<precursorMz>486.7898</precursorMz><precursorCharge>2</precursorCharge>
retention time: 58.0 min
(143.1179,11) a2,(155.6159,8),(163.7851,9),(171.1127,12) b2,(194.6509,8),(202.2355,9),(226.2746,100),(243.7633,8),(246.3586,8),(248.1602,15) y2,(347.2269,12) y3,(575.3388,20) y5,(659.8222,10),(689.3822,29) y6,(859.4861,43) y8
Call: LGLNVEVTK (99%)
Calculated monoisotopic mass: 971.5651 Da
Share of listed intensity explained: 47%
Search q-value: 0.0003
Organism: Chlamydomonas reinhardtii
Measured neutral mass: 971.565 Da
Order taken from the database: V5-E6, T8-K9

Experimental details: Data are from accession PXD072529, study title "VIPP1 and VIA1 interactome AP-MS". The study covers Synechocystis sp. PCC 6803 and Chlamydomonas reinhardtii. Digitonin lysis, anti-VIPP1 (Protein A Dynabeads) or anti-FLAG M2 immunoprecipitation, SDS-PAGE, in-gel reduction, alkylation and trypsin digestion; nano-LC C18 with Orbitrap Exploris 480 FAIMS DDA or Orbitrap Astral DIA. Sample conditions: extract: co-immunoprecipitation eluate, in-gel trypsin digest. The proteins had been digested by trypsin. Fragmentation was done with HCD.